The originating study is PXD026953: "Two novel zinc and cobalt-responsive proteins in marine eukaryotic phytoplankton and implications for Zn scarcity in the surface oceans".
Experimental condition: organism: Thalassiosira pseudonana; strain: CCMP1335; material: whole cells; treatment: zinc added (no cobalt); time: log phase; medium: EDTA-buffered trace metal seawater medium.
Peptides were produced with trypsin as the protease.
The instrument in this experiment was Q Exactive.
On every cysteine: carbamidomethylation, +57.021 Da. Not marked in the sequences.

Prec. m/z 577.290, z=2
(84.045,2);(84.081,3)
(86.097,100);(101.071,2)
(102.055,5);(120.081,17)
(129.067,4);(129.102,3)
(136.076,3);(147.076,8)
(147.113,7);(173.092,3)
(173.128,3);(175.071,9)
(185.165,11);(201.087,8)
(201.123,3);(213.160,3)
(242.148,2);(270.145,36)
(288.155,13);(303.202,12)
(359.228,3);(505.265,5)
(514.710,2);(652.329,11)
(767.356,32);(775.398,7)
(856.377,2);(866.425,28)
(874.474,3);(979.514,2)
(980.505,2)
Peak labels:
- 147.113: y1
- 303.202: y3
- 505.265: y5
- 652.329: y6
- 767.356: y7
- 866.425: y8
- 979.514: y9
- 175.071: b2
- 288.155: b3
- 129.102: y1-18
- 270.145: b3-18
- 147.076: a2
- 173.128: internal SI-28
- 185.165: internal IV-28
- 201.123: internal SI
- 213.160: internal IV
- 84.081: imm K-17
- 86.097: imm L/I
- 120.081: imm F
Peptide call: SSIVDFSDGVK (confidence 0.99)
PTMs: none | Elemental formula: C50H80N12O19 | Bond coverage: 7 of 10 | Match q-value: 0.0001 | Protein: Band 7 domain-containing protein (THAPSDRAFT_268160, B8BTC7) | Measured neutral mass: 1152.565 Da | Residues whose order the peaks leave open: S7-D8, G9-V10